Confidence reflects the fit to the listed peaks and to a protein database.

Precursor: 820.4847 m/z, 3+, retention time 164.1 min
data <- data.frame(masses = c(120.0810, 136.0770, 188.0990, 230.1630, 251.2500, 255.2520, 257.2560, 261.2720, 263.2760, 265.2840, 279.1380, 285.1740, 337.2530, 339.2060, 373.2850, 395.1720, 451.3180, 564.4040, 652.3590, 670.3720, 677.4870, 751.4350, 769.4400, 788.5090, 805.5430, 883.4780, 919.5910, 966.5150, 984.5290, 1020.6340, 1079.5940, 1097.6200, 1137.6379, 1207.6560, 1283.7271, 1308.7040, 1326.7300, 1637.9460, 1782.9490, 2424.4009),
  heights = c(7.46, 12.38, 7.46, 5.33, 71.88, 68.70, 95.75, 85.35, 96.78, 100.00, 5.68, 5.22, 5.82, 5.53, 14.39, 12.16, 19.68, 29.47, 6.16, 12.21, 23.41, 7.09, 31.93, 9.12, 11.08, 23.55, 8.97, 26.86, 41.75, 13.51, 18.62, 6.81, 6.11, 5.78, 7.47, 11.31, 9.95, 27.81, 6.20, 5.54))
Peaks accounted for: imm(Y) = 136.0770, y1 = 451.3180, y2 = 564.4040, b3-H2O = 652.3590, b3 = 670.3720, y3 = 677.4870, b4-H2O = 751.4350, b4 = 769.4400, y4-NH3 = 788.5090, y4 = 805.5430, b5 = 883.4780, y5 = 919.5910, b6-H2O = 966.5150, b6 = 984.5290, y6 = 1020.6340, b7-H2O = 1079.5940, b7 = 1097.6200, b8-H2O = 1207.6560, b9-H2O = 1308.7040, b9 = 1326.7300, b13 = 1782.9490
Peptide: (tmtpro)-TYTVNTLQTLTNQLLK(tmtpro) (prob. 0.99)
Elemental formula: C98[13C]14H189N23[15N]4O33
Error: +1.2 ppm
Explained intensity: 35%
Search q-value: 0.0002
Observed mass: 2458.432 Da

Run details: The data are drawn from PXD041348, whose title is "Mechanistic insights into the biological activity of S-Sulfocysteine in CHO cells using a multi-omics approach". Species sampled: Cricetulus griseus. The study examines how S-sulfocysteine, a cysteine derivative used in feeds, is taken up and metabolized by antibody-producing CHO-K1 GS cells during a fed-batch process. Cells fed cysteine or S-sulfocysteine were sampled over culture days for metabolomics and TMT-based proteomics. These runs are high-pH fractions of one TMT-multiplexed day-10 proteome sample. Experimental condition: run type: fraction series; strain: CHO-K1 GS; material: cells; extract: tryptic peptides, high pH reversed-phase fraction; fraction: fraction 4. For digestion, trypsin was used. Instrument of acquisition: timsTOF Pro.